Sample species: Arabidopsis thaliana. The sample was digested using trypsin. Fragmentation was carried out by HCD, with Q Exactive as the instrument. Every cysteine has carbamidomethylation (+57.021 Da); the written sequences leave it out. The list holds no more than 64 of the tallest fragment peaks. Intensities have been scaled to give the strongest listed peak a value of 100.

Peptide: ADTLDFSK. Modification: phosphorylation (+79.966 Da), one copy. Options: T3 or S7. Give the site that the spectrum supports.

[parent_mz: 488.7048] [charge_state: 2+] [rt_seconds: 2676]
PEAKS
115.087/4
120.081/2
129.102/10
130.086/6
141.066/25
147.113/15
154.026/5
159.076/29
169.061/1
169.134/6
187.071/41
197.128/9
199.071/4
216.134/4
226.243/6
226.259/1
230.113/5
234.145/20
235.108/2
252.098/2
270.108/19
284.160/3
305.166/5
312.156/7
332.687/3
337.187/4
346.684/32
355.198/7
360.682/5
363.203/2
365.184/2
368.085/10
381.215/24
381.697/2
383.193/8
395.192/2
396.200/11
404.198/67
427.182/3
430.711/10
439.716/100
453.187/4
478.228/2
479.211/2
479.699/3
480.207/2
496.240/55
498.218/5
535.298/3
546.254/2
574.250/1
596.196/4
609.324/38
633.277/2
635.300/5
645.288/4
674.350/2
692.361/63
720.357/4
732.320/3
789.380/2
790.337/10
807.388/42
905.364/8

T3 accounts for y3 at 381.215, y4 at 496.240 and y5 at 609.324, which S7 cannot do. The site is T3, that is, ADT(+79.97)LDFSK.

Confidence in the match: 99%
Matched peaks: 439.716 is p-98(2+), 404.198 is y7-98(2+), 692.361 is y6-98, 496.240 is y4, 807.388 is y7-98, 187.071 is b2, 609.324 is y5, 346.684 is y6-98(2+), 159.076 is a2, 381.215 is y3, 234.145 is y2, 270.108 is b3-98, 147.113 is y1, 368.085 is b3, 129.102 is y1-18, 790.337 is y6, 383.193 is b4-98, 905.364 is y7, 130.086 is y1-17, 498.218 is b5-98, 305.166 is y5(2+), 453.187 is y7(2+), 645.288 is b6-98, 596.196 is b5, 216.134 is y2-18, 479.699 is p-18(2+), 732.320 is b7-98, 120.081 is imm. F, 235.108 is internal-FS, 479.211 is y4-17, 478.228 is y4-18, 363.203 is y3-18, 169.061 is b2-18